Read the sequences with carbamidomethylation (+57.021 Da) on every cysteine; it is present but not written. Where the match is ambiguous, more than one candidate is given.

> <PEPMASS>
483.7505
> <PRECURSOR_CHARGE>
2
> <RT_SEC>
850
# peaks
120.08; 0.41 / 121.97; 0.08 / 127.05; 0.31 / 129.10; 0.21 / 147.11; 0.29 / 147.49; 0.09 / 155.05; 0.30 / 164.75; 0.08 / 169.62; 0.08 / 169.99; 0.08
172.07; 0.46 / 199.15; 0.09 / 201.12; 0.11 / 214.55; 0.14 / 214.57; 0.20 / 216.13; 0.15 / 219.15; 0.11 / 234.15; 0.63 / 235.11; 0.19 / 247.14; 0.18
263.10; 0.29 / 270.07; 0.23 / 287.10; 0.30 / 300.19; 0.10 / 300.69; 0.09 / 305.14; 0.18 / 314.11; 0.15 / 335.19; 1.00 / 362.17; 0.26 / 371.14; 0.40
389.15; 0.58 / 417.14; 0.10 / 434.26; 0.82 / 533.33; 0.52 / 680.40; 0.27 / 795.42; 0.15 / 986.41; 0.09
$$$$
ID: GNDFVVTSK [90%]
Formula: C42H67N11O15; Calculated mass: 965.4818 Da; Bonds covered: 7 of 8; Protein match: Fatty acid-binding protein, liver-type (G3PK97); Location: 45-53; Protein's organism: Gasterosteus aculeatus; Measured neutral mass: 965.486 Da; Order taken from the database: G1-N2
Assignments:
120.08,imm. F
129.10,y1-H2O
147.11,y1
155.05,b2-NH3
172.07,b2
199.15,internal-VV
201.12,internal-VT
216.13,y2-H2O
219.15,internal-FV-CO
234.15,y2
235.11,internal-DF-CO
247.14,internal-FV
263.10,internal-DF
270.07,b3-NH3
287.10,b3
300.19,internal-VVT
335.19,y3
362.17,internal-DFV
417.14,b4-NH3
434.26,y4
533.33,y5
680.40,y6
795.42,y7

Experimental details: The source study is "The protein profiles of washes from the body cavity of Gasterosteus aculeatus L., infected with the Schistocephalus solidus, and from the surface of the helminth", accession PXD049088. Organisms in this study: Gasterosteus aculeatus and Schistocephalus solidus. Conditions of this sample: setting: wild-caught, freshwater lake. The protein sample was treated with trypsin for digestion. For these measurements the instrument was Q Exactive HF-X.